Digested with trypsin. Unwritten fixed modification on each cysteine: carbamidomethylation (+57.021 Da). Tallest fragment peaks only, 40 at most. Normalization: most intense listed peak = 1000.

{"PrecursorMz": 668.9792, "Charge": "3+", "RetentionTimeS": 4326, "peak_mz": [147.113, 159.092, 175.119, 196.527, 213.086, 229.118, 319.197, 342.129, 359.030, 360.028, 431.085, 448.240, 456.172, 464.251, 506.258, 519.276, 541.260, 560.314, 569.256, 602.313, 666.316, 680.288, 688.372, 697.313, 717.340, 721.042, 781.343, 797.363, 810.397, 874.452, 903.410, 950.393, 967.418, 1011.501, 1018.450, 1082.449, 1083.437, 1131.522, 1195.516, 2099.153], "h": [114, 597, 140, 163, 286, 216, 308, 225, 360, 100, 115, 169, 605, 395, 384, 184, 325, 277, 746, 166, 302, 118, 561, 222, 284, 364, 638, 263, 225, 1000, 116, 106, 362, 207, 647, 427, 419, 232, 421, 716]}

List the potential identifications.
AGIPDENILDWDM(ox)AETAK, probability 99%

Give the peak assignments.
147.11 -> y1, 159.09 -> imm(W), 319.20 -> y3, 342.13 -> int. PDE, 448.24 -> y4, 456.17 -> int. PDEN, 519.28 -> y5, 569.26 -> int. PDENI, 602.31 -> y6-CH4SO, 666.32 -> y6, 680.29 -> b7-NH3, 697.31 -> b7, 717.34 -> y7-CH4SO, 781.34 -> y7, 810.40 -> b8, 950.39 -> y8-NH3, 967.42 -> y8, 1018.45 -> y9-CH4SO, 1082.45 -> y9, 1195.52 -> y10

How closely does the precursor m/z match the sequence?
With a calculated m/z of 668.9788, the error comes to +0.6 ppm.

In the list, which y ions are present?
y1, y3, y4, y5, y6, y7, y8, y9 and y10.

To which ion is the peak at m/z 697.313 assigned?
The signal at m/z 697.313 is annotated b7: the first 7 residues (AGIPDEN), charge 1+.

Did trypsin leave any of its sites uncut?
There are none.